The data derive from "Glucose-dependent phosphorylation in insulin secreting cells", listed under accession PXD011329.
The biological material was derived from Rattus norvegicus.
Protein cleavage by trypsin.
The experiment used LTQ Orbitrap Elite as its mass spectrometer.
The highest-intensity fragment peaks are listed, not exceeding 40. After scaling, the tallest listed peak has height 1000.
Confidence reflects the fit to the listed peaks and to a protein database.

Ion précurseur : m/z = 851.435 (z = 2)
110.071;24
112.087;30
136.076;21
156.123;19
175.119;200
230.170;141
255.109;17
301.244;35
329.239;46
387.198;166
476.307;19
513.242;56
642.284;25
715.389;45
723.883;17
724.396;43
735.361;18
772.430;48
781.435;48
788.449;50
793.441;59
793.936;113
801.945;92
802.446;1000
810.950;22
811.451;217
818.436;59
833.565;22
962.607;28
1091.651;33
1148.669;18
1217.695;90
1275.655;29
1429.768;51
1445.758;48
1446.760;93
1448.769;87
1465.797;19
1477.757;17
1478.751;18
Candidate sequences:
1. (+229.16)-VFK(+229.16)EEGS(+79.97)PDR | very strong, 99%
Mods: a TMT 6/10/11-plex tag on the N-terminus, a TMT 6/10/11-plex tag on K3 and phosphorylation on S7 | Formula: C66[13C]8H119N16[15N]2O25P | Calculated mass: 1700.8540 Da | Intensity explained: 64% | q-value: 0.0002
Interpreted peaks: y1 = 175.119 | y3 = 387.198 | b1 = 329.239 | b2 = 476.307 | b3 = 833.565 | b4 = 962.607 | b5 = 1091.651 | b6 = 1148.669 | y5-98 = 513.242 | y6-98 = 642.284 | y9-98 = 1275.655 | b7-98 = 1217.695 | b9-98 = 1429.768 | b9-98^2+ = 715.389 | a1 = 301.244 | p-98^2+ = 802.446 | Imm-R-17 = 112.087 | tag ion = 230.170